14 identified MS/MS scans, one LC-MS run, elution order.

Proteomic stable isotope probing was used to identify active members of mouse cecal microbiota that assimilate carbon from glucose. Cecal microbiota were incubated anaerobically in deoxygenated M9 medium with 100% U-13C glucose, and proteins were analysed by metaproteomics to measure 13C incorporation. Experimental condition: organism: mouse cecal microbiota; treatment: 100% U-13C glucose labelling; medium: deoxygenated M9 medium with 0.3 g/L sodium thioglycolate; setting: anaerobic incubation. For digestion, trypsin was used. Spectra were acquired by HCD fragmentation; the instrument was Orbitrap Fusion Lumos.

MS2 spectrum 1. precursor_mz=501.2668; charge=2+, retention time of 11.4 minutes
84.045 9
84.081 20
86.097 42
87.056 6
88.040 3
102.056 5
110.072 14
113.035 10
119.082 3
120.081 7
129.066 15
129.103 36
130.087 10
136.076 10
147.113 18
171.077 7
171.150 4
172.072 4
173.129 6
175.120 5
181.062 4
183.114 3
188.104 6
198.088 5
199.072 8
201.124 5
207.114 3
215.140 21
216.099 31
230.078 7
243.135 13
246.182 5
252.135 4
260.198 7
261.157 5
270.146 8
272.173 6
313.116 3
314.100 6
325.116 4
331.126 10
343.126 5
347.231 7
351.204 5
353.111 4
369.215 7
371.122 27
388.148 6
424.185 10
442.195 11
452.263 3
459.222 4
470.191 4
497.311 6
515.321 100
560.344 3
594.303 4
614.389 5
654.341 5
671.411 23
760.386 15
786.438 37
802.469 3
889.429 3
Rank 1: TNDGVPATVK (confidence 99%)
Calculated monoisotopic mass: 1000.5189 Da
Precursor error: +0.1 ppm
Ions assigned:
* 515.321 = y5
* 786.438 = y8
* 129.103 = y1-H2O
* 216.099 = b2
* 371.122 = b4-NH3
* 671.411 = y7
* 84.081 = imm(K-NH3)
* 147.113 = y1
* 331.126 = b3
* 130.087 = y1-NH3
* 199.072 = b2-NH3
* 270.146 = internal-PAT
* 230.078 = internal-ND
* 347.231 = y3
* 369.215 = internal-VPAT
* 188.104 = a2
* 497.311 = y5-H2O
* 173.129 = internal-TV-CO
* 87.056 = imm(N)
* 314.100 = b3-NH3
* 388.148 = b4
* 201.124 = internal-TV
* 614.389 = y6
* 246.182 = y2
* 198.088 = b2-H2O
* 252.135 = internal-PAT-H2O
* 470.191 = b5-NH3
* 88.040 = imm(D)
* 183.114 = internal-TV-H2O
* 313.116 = b3-H2O

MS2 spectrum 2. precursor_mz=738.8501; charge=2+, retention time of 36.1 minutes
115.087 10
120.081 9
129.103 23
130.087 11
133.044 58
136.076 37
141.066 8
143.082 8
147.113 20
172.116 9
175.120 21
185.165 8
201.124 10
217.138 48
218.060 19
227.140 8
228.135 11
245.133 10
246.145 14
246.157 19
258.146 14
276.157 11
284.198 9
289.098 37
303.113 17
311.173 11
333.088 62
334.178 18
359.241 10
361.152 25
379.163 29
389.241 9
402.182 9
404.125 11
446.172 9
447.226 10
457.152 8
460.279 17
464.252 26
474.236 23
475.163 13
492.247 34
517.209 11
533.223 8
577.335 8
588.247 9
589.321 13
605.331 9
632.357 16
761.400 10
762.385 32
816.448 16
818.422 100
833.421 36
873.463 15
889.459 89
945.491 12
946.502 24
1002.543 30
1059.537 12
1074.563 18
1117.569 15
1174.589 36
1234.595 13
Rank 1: AAC[Carbamidomethyl]GDLAGEC[Carbamidomethyl]LIAR (confidence 99%)
Calculated monoisotopic mass: 1475.6861 Da
Precursor error: -0.3 ppm
Ions assigned:
* 818.422 = y7
* 889.459 = y8
* 333.088 = internal-C[Carbamidomethyl]GD
* 133.044 = imm(C(cam))
* 289.098 = internal-AC[Carbamidomethyl]G
* 1174.589 = y11
* 1002.543 = y9
* 175.120 = y1
* 246.157 = y2
* 303.113 = b3
* 632.357 = y5
* 1117.569 = y10
* 475.163 = b5
* 404.125 = internal-AC[Carbamidomethyl]GD
* 761.400 = y6
* 359.241 = y3
* 115.087 = a2
* 588.247 = b6
* 446.172 = internal-C[Carbamidomethyl]GDL
* 457.152 = b5-H2O
* 143.082 = b2

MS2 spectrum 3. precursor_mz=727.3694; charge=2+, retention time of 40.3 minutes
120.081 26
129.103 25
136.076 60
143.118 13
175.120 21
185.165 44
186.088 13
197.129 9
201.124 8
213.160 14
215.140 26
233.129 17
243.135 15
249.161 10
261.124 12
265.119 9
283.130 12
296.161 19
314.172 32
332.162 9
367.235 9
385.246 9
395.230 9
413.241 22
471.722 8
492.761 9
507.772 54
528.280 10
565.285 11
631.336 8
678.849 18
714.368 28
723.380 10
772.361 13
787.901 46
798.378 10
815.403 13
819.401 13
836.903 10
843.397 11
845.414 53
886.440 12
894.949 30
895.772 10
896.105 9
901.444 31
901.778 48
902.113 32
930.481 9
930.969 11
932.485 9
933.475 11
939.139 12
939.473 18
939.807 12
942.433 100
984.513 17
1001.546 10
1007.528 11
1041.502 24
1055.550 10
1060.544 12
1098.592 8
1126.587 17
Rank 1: EIAVVPYEYNTR (confidence 90%)
Calculated monoisotopic mass: 1452.7249 Da
Precursor error: -0.4 ppm
Ions assigned:
* 942.433 = y7
* 136.076 = imm(Y)
* 314.172 = b3
* 215.140 = a2
* 1041.502 = y8
* 413.241 = b4
* 175.120 = y1
* 296.161 = b3-H2O
* 243.135 = b2
* 367.235 = internal-AVVP
* 395.230 = b4-H2O
* 385.246 = a4
* 471.722 = y7++

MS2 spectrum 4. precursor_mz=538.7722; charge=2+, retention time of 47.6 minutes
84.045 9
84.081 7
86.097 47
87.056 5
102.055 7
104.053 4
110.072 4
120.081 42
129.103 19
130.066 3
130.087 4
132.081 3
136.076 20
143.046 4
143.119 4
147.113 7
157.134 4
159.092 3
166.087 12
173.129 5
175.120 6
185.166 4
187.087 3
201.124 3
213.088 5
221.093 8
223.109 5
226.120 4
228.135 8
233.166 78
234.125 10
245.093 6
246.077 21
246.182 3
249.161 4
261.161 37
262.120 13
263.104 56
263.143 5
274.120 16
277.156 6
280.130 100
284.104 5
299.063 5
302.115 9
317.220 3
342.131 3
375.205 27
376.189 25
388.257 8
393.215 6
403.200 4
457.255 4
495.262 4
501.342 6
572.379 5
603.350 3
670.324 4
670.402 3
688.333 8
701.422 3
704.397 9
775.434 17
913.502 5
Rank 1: DWATSDLIR (confidence 90%)
Calculated monoisotopic mass: 1075.5298 Da
Precursor error: +0.0 ppm
Ions assigned:
* 86.097 = imm(L/I)
* 775.434 = y7
* 274.120 = a2
* 302.115 = b2
* 704.397 = y6
* 175.120 = y1
* 284.104 = b2-H2O
* 603.350 = y5
* 159.092 = imm(W)

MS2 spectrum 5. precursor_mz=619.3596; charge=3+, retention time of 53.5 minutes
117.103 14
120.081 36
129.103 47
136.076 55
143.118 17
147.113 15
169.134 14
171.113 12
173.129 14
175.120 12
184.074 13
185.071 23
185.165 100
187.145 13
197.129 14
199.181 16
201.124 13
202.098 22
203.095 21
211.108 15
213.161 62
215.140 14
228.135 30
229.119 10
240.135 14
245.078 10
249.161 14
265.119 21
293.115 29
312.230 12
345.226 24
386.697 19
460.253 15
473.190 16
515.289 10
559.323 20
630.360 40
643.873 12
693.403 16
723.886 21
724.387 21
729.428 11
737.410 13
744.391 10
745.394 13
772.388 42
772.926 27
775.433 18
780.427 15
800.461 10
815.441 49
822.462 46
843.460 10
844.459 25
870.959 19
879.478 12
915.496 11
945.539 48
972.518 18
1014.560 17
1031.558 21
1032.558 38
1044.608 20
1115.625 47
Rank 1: VLVATEKPFAAVAVDGIR (confidence 99%)
Calculated monoisotopic mass: 1855.0567 Da
Precursor error: +0.1 ppm
Ions assigned:
* 185.165 = a2
* 213.161 = b2
* 1115.625 = y11
* 822.462 = y16++
* 630.360 = y6
* 120.081 = imm(F)
* 772.926 = y15++
* 345.226 = y3
* 559.323 = y5
* 460.253 = y4
* 737.410 = y14++
* 312.230 = b3
* 175.120 = y1
* 729.428 = y7
* 800.461 = y8

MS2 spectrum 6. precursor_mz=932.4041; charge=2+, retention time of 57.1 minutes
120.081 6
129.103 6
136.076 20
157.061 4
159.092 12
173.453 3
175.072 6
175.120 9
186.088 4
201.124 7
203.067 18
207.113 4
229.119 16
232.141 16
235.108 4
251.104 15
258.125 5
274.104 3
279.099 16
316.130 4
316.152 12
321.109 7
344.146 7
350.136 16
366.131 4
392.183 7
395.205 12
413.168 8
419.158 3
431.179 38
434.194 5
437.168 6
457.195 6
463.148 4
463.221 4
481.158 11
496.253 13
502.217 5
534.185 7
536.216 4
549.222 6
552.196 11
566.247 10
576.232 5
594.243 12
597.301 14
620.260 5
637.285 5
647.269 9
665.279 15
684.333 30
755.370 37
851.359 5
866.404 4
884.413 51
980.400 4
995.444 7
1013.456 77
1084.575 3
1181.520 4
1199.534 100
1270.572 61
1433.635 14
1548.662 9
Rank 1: SDIDYAWEEASTTYGR (confidence 99%)
Calculated monoisotopic mass: 1862.7959 Da
Precursor error: -1.2 ppm
Ions assigned:
* 1199.534 = y10
* 1013.456 = y9
* 1270.572 = y11
* 884.413 = y8
* 431.179 = b4
* 755.370 = y7
* 684.333 = y6
* 136.076 = imm(Y)
* 203.067 = b2
* 229.119 = internal-DI
* 232.141 = y2
* 279.099 = internal-DY
* 350.136 = internal-DYA
* 251.104 = internal-DY-CO
* 665.279 = b6
* 597.301 = y5
* 1433.635 = y12
* 496.253 = y4
* 316.152 = b3
* 159.092 = imm(W)
* 594.243 = b5
* 395.205 = y3
* 566.247 = a5
* 1548.662 = y13
* 175.120 = y1
* 647.269 = b6-H2O
* 413.168 = b4-H2O
* 392.183 = internal-IDY
* 344.146 = internal-DID
* 995.444 = y9-H2O
* 201.124 = internal-DI-CO
* 175.072 = a2
* 851.359 = b7
* 434.194 = y8-NH3++
* 576.232 = b5-H2O
* 637.285 = a6
* 258.125 = internal-AW
* 1181.520 = y10-H2O
* 235.108 = internal-YA
* 866.404 = y8-H2O
* 980.400 = b8
* 316.130 = internal-WE
* 207.113 = internal-YA-CO
* 463.221 = internal-IDYA
* 536.216 = internal-DYAW

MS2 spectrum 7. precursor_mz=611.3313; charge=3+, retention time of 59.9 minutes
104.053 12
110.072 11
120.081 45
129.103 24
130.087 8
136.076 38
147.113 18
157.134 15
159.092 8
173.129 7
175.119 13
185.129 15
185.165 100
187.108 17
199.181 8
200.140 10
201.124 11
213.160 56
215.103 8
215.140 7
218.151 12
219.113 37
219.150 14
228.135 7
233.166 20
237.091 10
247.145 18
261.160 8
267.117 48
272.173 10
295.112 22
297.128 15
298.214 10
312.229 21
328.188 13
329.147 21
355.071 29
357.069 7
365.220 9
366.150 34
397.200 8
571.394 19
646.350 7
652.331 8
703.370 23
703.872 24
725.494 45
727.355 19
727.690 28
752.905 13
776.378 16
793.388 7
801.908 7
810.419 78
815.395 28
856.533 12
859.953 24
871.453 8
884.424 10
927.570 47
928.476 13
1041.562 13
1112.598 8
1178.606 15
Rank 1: IVDVNLNEEEKALFAK (confidence 99%)
Calculated monoisotopic mass: 1830.9727 Da
Precursor error: -0.4 ppm
Ions assigned:
* 185.165 = a2
* 810.419 = y14++
* 213.160 = b2
* 120.081 = imm(F)
* 129.103 = y1-H2O
* 859.953 = y15++
* 703.872 = y12++ 13C
* 703.370 = y12++
* 329.147 = internal-DVN
* 147.113 = y1
* 1178.606 = y10
* 328.188 = b3
* 752.905 = y13++
* 218.151 = y2
* 201.124 = y2-NH3
* 200.140 = y2-H2O
* 365.220 = y3
* 130.087 = y1-NH3
* 801.908 = y14-NH3++
* 646.350 = y11++
Looks chimeric with: YMAMPVIIGVK (2+, m/z 611.34): b2 295.112, b3 366.150, y7 725.494, y8 856.533, y9 927.570

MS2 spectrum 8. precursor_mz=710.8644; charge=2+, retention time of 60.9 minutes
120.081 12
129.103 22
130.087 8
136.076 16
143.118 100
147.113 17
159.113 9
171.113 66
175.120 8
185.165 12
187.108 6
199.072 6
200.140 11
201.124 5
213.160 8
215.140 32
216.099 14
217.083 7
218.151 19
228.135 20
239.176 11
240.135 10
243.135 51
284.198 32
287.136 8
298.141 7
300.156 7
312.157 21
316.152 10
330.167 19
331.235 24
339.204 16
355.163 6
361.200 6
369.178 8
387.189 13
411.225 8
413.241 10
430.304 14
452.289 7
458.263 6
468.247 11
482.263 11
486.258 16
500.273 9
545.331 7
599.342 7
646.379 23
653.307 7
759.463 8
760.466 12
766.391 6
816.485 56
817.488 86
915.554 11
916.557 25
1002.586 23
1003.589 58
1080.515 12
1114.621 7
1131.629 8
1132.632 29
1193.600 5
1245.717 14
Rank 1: INLGEQIYEWR (confidence 90%)
Calculated monoisotopic mass: 1419.7147 Da
Precursor error: -0.3 ppm
Ions assigned:
* 228.135 = b2
* 136.076 = imm(Y)
* 1080.515 = y8
* 200.140 = a2
* 175.120 = y1
* 653.307 = y4
* 361.200 = y2
* 766.391 = y5
* 1193.600 = y9

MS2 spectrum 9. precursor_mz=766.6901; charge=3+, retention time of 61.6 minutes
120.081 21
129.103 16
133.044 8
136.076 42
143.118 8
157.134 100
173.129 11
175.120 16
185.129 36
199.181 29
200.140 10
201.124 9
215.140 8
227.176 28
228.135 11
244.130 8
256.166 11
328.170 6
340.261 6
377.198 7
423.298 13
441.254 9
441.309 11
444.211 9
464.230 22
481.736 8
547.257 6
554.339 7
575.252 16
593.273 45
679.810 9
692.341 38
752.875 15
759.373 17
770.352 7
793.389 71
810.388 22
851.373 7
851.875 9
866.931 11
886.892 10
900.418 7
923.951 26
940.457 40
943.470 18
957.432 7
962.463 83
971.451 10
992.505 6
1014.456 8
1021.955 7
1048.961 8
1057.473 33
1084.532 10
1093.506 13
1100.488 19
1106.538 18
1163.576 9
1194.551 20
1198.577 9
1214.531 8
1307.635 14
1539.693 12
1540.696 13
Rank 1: AIAEDKMPDLNC[Carbamidomethyl]FTVESAMR (confidence 99%)
Calculated monoisotopic mass: 2297.0490 Da
Precursor error: -0.2 ppm
Ions assigned:
* 157.134 = a2
* 793.389 = y7
* 593.273 = y5
* 940.457 = y8
* 692.341 = y6
* 185.129 = b2
* 1057.473 = y18++
* 464.230 = y4
* 120.081 = imm(F)
* 1100.488 = y9
* 759.373 = b7
* 175.120 = y1
* 1540.696 = y13 13C
* 1539.693 = y13
* 228.135 = internal-LN
* 256.166 = b3
* 173.129 = internal-TV-CO
* 1084.532 = b10
* 200.140 = internal-LN-CO
* 971.451 = b9
* 201.124 = internal-TV
* 679.810 = b12++
* 1198.577 = b11
* 444.211 = internal-AEDK
* 1214.531 = y10
* 244.130 = internal-DK
* 133.044 = imm(C(cam))
* 1048.961 = y18-NH3++
* 957.432 = y16++
* 1021.955 = y17++
* 770.352 = y13++
* 377.198 = y3

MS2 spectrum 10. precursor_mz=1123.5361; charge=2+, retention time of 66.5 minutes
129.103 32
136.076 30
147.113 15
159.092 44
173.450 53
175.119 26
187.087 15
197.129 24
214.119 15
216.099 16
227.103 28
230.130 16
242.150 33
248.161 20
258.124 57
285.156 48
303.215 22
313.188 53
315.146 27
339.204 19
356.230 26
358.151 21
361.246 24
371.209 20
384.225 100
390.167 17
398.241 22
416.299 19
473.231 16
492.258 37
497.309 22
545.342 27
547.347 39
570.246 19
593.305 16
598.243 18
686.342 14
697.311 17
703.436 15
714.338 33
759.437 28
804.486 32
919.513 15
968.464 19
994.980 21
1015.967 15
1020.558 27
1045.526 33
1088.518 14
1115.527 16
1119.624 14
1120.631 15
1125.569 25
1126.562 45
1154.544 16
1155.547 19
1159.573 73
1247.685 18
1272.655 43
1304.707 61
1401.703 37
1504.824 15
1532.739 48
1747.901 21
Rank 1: AWGWNVMEINGNDVDEIRK (confidence 99%)
Calculated monoisotopic mass: 2245.0586 Da
Precursor error: -0.4 ppm
Ions assigned:
* 1159.573 = y10
* 258.124 = b2
* 285.156 = internal-ING
* 1532.739 = y13
* 159.092 = imm(W)
* 1272.655 = y11
* 1401.703 = y12
* 1045.526 = y9
* 714.338 = b6
* 129.103 = y1-H2O
* 759.437 = y6
* 315.146 = b3
* 545.342 = y4
* 303.215 = y2
* 358.151 = internal-GWN
* 994.980 = y17++
* 416.299 = y3
* 598.243 = b5-NH3
* 697.311 = b6-NH3
* 230.130 = a2
* 147.113 = y1
* 686.342 = a6

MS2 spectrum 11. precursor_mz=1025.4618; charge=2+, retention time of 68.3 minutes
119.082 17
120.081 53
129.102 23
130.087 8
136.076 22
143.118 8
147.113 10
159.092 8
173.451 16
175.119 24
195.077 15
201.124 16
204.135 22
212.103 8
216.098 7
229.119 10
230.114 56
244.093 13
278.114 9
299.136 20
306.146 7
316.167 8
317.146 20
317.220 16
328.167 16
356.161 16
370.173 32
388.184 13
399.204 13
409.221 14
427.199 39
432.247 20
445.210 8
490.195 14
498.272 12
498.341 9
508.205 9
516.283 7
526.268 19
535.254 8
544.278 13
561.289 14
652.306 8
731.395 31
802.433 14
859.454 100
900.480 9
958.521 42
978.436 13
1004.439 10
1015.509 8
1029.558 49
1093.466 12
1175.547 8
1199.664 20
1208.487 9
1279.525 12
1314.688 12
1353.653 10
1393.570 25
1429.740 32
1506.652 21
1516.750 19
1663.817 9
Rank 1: EPFAVINADDYYGADSFR (confidence 99%)
Calculated monoisotopic mass: 2048.9116 Da
Precursor error: -1.2 ppm
Ions assigned:
* 120.081 = imm(F)
* 427.199 = b4-H2O
* 1393.570 = y12
* 175.119 = y1
* 136.076 = imm(Y)
* 1506.652 = y13
* 526.268 = b5-H2O
* 356.161 = b3-H2O
* 409.221 = y3
* 544.278 = b5
* 244.093 = internal-GAD
* 978.436 = y8
* 1093.466 = y9
* 1279.525 = y11
* 1208.487 = y10
* 316.167 = internal-PFA
* 445.210 = b4
* 652.306 = y6
* 516.283 = a5
Looks chimeric with: TQSAFSDDGLAVGAGLEDLGK (2+, m/z 1026.00): y1 147.113, y2 204.135, b2 230.114, b3 317.146, y3 317.220, b4 388.184, y4 432.247, b5 535.254, y5 561.289, y7 731.395, y8 802.433, y9 859.454, y10 958.521, y11 1029.558, y13 1199.664, y14 1314.688, y16 1516.750, y17 1663.817

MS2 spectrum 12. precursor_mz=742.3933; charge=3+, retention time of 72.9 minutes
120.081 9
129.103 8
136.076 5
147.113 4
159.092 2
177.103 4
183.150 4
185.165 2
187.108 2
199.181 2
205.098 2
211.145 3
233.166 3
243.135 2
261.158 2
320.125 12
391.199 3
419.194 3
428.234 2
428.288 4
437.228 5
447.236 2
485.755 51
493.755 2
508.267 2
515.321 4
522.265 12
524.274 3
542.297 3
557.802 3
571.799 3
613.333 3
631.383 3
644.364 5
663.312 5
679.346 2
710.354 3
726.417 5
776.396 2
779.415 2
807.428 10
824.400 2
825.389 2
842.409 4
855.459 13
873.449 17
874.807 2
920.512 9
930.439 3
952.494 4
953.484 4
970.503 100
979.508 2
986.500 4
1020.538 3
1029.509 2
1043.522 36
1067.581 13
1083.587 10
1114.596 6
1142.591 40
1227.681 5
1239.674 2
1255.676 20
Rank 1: LRDEVIEMGVLPPISEWNK (confidence 99%)
Calculated monoisotopic mass: 2224.1562 Da
Precursor error: +0.8 ppm
Ions assigned:
* 970.503 = y8
* 485.755 = y8++
* 1142.591 = b10
* 1043.522 = b9
* 1255.676 = b11
* 873.449 = y7
* 855.459 = b7
* 522.265 = b9++
* 1083.587 = y9
* 129.103 = y1-H2O
* 1114.596 = a10
* 726.417 = b6
* 663.312 = y5
* 1227.681 = a11
* 437.228 = y7++
* 953.484 = y8-NH3
* 986.500 = b8
* 952.494 = y8-H2O
* 147.113 = y1
* 183.150 = internal-LP-CO
* 571.799 = b10++
* 524.274 = internal-PPISE
* 613.333 = b5
* 211.145 = internal-LP
* 542.297 = y9++
* 710.354 = internal-PPISEW
* 447.236 = y3
* 159.092 = imm(W)
* 1239.674 = y11
* 428.234 = b7++
* 493.755 = b8++
* 261.158 = y2
* 243.135 = internal-IE
* 776.396 = y6

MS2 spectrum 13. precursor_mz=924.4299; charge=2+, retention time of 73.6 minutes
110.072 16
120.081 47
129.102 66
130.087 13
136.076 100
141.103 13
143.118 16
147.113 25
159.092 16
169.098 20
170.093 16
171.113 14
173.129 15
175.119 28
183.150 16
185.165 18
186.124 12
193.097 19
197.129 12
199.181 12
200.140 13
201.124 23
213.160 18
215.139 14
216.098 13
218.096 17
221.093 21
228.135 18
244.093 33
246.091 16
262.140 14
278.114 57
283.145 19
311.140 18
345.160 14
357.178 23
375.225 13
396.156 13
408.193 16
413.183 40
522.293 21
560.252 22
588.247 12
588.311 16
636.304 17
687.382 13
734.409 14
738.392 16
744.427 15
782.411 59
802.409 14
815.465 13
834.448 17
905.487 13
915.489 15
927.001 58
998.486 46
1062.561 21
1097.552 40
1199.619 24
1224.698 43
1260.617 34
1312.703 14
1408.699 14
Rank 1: YGGYFYVSEPYFLDK (confidence 99%)
Calculated monoisotopic mass: 1846.8454 Da
Precursor error: -0.1 ppm
Ions assigned:
* 136.076 = imm(Y)
* 129.102 = y1-H2O
* 782.411 = y6
* 278.114 = b3
* 120.081 = imm(F)
* 998.486 = y8
* 1097.552 = y9
* 1260.617 = y10
* 147.113 = y1
* 560.252 = a5
* 522.293 = y4
* 221.093 = b2
* 193.097 = a2
* 636.304 = internal-PYFLD
* 408.193 = internal-PYF
* 262.140 = y2
* 130.087 = y1-NH3
* 375.225 = y3
* 588.247 = b5

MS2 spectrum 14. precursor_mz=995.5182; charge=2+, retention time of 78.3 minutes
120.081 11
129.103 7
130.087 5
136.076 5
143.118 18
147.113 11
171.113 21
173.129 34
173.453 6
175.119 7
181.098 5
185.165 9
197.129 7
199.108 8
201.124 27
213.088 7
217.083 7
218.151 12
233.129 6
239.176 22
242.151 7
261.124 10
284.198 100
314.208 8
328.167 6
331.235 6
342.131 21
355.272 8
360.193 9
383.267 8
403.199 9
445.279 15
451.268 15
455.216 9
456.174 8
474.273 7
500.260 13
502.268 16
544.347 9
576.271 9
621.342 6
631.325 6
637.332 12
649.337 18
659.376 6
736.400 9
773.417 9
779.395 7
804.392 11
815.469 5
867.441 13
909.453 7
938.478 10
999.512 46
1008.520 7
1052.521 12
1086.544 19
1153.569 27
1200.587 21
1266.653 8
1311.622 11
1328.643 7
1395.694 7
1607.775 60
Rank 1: GLLVPDEITNAMVADYLR (confidence 99%)
Calculated monoisotopic mass: 1989.0241 Da
Precursor error: -1.1 ppm
Ions assigned:
* 284.198 = b3
* 1607.775 = y14
* 1153.569 = y10
* 171.113 = b2
* 342.131 = internal-PDE
* 143.118 = a2
* 451.268 = y3
* 867.441 = y7
* 637.332 = y5
* 1052.521 = y9
* 804.392 = y14++
* 938.478 = y8
* 736.400 = y6
* 455.216 = internal-PDEI
* 1266.653 = y11
* 355.272 = a4
* 383.267 = b4
* 175.119 = y1
* 1395.694 = y12
* 136.076 = imm(Y)